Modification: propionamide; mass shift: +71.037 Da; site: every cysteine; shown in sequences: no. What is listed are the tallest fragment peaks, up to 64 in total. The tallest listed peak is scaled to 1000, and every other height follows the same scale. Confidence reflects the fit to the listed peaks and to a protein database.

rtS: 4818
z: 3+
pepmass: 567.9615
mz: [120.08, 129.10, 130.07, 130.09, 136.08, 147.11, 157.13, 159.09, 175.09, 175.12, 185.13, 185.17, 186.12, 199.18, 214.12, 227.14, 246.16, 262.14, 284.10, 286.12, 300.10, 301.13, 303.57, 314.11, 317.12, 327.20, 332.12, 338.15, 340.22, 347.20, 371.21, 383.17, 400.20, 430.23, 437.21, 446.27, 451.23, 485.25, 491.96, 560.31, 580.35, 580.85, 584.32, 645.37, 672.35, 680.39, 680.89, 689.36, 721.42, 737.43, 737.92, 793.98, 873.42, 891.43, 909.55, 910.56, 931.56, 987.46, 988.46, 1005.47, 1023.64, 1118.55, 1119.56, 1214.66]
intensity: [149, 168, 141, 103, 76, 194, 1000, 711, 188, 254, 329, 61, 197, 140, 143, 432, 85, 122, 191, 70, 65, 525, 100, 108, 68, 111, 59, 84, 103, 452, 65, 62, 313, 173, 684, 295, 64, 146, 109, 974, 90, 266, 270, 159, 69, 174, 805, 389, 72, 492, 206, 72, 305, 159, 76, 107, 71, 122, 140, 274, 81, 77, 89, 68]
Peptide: AIWNVINW(ox)ENVTAR
Confidence: 90%
Modified residues: oxidation on W8; Error: -0.5 ppm; Matched intensity: 60%; Bond coverage: 12 of 13; Organism: Bos taurus; Measured neutral mass: 1700.863 Da; Residues the ladder does not order: A1-I2
Labelled peaks:
  157.13 a2
  159.09 imm W
  175.12 y1
  185.13 b2
  186.12 internal NV-CO
  214.12 internal NV
  246.16 y2
  301.13 internal WN
  314.11 internal W(ox)E-H2O
  317.12 internal NW(ox)
  327.20 internal NVI
  332.12 internal W(ox)E
  347.20 y3
  371.21 b3
  400.20 internal WNV
  437.21 y7-H2O(2+)
  446.27 y4
  485.25 b4
  560.31 y5
  584.32 b5
  689.36 y6
  873.42 y7-H2O
  891.43 y7
  987.46 y8-H2O
  988.46 y8-NH3
  1005.47 y8
  1118.55 y9
  1119.56 y9 13C

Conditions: Species: Bos taurus. Sample conditions: strain: German Holstein; material: kidney cortex and medulla; medium: total mixed ration, 15% crude protein. Proteins were subjected to digestion with trypsin. Note that the instrument was Q Exactive HF.